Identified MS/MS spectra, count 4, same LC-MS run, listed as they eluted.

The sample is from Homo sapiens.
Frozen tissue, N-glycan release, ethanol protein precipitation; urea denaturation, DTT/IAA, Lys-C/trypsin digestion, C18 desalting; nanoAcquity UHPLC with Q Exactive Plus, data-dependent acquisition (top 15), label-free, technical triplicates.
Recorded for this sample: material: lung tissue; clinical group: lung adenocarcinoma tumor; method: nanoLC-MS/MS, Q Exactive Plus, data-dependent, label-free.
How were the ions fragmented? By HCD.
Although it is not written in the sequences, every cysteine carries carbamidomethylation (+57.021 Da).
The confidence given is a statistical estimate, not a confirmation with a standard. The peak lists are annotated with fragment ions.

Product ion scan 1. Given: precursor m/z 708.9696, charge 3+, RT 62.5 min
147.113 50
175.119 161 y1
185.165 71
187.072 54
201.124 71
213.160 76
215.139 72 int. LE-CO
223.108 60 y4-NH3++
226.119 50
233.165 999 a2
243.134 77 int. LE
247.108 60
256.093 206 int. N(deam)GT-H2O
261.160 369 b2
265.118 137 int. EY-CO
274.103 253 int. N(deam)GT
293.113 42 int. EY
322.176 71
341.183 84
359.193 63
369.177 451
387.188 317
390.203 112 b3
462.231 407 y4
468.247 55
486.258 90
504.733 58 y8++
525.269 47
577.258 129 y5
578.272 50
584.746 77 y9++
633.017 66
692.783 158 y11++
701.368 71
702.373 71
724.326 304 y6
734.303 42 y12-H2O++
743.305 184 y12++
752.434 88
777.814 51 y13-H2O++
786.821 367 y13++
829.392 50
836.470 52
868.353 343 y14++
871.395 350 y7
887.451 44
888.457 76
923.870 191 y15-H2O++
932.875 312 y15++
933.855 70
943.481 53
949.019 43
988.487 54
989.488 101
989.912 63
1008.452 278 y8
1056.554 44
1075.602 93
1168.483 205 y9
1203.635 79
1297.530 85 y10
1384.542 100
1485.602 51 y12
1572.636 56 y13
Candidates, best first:
1) FLEYSTSECHFFN(deam)GTER (prob. 0.99)
Precursor mass error: -1.2 ppm; Observed mass: 2123.887 Da

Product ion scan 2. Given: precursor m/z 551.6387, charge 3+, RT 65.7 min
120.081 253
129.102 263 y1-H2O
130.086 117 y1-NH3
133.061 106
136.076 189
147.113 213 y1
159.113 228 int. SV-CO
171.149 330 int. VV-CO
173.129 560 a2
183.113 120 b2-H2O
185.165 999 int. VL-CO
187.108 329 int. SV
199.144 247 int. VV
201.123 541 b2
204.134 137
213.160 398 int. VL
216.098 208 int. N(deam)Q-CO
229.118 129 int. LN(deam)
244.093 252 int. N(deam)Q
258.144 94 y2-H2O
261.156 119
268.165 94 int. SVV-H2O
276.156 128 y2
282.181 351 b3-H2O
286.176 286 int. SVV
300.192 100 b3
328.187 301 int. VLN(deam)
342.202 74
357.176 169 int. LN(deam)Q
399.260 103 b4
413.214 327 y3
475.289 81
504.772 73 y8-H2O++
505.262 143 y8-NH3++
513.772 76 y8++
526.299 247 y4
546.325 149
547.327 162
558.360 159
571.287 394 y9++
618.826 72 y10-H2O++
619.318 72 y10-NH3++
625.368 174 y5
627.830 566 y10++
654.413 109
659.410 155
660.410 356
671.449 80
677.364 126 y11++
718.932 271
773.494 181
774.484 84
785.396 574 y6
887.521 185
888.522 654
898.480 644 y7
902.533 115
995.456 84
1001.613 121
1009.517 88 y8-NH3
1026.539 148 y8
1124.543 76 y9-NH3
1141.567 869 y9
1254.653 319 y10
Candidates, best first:
1) LSVVLN(deam)QLCVLHEK (prob. 0.98)
Precursor mass error: -1.5 ppm; Organism: Homo sapiens; Observed mass: 1651.894 Da

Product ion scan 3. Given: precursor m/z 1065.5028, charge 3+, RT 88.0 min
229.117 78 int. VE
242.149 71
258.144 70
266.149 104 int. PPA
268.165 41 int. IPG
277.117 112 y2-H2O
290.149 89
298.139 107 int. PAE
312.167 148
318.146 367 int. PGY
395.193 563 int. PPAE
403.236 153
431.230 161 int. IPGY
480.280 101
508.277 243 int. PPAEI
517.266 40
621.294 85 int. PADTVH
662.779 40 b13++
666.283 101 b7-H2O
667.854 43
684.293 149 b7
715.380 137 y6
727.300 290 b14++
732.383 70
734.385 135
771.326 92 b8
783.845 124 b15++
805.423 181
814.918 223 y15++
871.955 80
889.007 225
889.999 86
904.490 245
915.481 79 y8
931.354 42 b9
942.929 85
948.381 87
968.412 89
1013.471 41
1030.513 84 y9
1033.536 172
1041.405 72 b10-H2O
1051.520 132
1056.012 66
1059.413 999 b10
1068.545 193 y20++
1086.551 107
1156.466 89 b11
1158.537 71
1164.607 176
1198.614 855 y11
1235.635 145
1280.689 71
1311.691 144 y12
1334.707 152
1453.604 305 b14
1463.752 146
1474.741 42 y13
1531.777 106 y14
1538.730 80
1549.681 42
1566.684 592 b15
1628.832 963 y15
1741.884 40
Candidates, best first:
1) SDHGSSISCQPPAEIPGYLPADTVHLAVEF (prob. 0.99)
Precursor mass error: -5.0 ppm; Organism: Homo sapiens; Observed mass: 3193.487 Da

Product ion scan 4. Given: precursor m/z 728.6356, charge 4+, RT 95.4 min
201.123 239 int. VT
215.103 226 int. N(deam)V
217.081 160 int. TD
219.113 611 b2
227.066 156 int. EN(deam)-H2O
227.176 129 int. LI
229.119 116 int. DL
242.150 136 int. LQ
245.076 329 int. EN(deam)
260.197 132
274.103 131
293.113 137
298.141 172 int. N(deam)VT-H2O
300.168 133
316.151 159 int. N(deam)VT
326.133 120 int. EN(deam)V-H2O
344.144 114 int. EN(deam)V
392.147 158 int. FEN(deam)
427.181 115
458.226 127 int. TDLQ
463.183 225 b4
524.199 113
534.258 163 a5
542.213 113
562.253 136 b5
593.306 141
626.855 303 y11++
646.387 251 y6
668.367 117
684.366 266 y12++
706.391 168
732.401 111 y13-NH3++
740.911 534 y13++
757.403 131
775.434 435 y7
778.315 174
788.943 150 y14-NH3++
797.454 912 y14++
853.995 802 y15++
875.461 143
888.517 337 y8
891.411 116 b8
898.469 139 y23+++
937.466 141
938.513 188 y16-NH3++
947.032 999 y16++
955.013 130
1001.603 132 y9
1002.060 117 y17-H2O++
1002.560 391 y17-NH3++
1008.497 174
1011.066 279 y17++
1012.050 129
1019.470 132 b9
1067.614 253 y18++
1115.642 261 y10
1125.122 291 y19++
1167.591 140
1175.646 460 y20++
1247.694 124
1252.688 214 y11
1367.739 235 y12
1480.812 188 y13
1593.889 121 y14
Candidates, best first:
1) AFEN(deam)VTDLQWLILDHNLLENSKIKG (prob. 0.99)
Precursor mass error: +0.2 ppm; Organism: Homo sapiens; Observed mass: 2910.513 Da